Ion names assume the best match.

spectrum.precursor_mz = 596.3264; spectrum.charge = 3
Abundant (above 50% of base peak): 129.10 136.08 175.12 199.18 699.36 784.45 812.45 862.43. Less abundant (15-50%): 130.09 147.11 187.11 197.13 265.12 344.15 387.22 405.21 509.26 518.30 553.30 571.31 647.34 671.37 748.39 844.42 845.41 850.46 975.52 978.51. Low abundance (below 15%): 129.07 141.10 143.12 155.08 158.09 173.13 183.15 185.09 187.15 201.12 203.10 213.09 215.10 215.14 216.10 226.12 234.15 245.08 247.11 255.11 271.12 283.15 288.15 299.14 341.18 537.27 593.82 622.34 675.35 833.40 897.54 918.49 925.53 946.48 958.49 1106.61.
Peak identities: {"y_1-NH3": 158.09, "y_1": 175.12, "int(PS)": 185.09, "int(LT-CO)": 187.15, "int(VP)": 197.13, "int(LT)": 215.14, "int(SQ)": 216.10, "b_2-NH3": 271.12, "b_2": 288.15, "b_6-H2O^2": 341.18, "b_3": 387.22, "y_3": 405.21, "y_4": 518.30, "b_5-H2O": 553.30, "b_5": 571.31, "y_5": 647.34, "a_6": 671.37, "b_6": 699.36, "y_6": 748.39, "a_7": 784.45, "b_7": 812.45, "y_7-H2O": 844.42, "y_7-NH3": 845.41, "y_7": 862.43, "a_8": 897.54, "b_8": 925.53, "y_8-NH3": 958.49, "y_8": 975.52}
Best candidate: MRVPSQLLNTELTER 99%
Modified residues: none; Molecular formula: C75H131N23O25S; Precursor mass error: +9.3 ppm; Matched intensity: 53%; Cleavages seen: 11 of 14; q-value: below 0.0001; Protein match: Peroxidasin homolog (PXDN, Q92626); Location: 1128-1142; Taxon: Homo sapiens; Residues the ladder does not order: M1-R2, P4-S5, T13-E14
Likely also present: IIVDELKQEVISTSSK, 3+, precursor 597.01. Ions: y_1 147.11, y_2 234.15, y_5 509.26, y_6 622.34, y_8 850.46, y_9 978.51, y_10 1106.61

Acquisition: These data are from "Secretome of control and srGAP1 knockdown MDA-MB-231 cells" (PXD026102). The sample under study is from Homo sapiens. Experimental condition: strain: MDA-MB-231; material: conditioned medium (secretome); health: breast cancer; time: 48 h conditioning. Proteolysis: trypsin. The mass spectrometer was Q Exactive HF.